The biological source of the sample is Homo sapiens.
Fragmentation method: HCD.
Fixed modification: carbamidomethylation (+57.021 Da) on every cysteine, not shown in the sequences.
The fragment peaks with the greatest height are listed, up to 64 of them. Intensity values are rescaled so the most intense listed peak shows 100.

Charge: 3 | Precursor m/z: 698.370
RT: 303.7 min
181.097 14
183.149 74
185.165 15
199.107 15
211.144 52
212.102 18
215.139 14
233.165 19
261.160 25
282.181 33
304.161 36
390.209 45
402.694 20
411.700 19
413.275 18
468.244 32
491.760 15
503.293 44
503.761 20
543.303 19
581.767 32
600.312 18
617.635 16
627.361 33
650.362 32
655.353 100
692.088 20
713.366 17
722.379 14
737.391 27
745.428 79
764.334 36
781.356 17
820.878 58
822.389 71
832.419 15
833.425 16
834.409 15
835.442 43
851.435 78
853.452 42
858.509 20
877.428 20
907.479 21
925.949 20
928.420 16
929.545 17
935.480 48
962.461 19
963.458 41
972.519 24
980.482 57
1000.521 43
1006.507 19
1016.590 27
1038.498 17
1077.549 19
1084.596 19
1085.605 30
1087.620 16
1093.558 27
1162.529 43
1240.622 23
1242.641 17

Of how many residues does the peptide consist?
20 residues.

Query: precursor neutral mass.
Computed: 2092.088 Da. Method: (m/z − 1.00728) × 3.

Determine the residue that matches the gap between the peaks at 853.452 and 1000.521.
Gap of 147.069 observed, consistent with residue mass 147.068 for phenylalanine (F).

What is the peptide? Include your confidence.
1. RDGVGGLPTFLENSFIGSAR [very high]

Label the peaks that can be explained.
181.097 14 unknown
183.149 74 unknown
185.165 15 unknown
199.107 15 unknown
211.144 52 unknown
212.102 18 unknown
215.139 14 unknown
233.165 19 unknown
261.160 25 unknown
282.181 33 unknown
304.161 36 unknown
390.209 45 y4+
402.694 20 unknown
411.700 19 unknown
413.275 18 unknown
468.244 32 unknown
491.760 15 b10-H2O++
503.293 44 y5+
503.761 20 unknown
543.303 19 unknown
581.767 32 unknown
600.312 18 unknown
617.635 16 unknown
627.361 33 unknown
650.362 32 y6+
655.353 100 b7+
692.088 20 unknown
713.366 17 b14-H2O++
722.379 14 unknown
737.391 27 y7+
745.428 79 unknown
764.334 36 unknown
781.356 17 unknown
820.878 58 unknown
822.389 71 unknown
832.419 15 unknown
833.425 16 y16++
834.409 15 y8-NH3+
835.442 43 b9-H2O+
851.435 78 y8+
853.452 42 b9+
858.509 20 unknown
877.428 20 unknown
907.479 21 unknown
925.949 20 unknown
928.420 16 unknown
929.545 17 unknown
935.480 48 unknown
962.461 19 y9-H2O+
963.458 41 y9-NH3+
972.519 24 a10+
980.482 57 y9+
1000.521 43 b10+
1006.507 19 unknown
1016.590 27 unknown
1038.498 17 unknown
1077.549 19 unknown
1084.596 19 unknown
1085.605 30 unknown
1087.620 16 unknown
1093.558 27 y10+
1162.529 43 unknown
1240.622 23 y11+
1242.641 17 b12+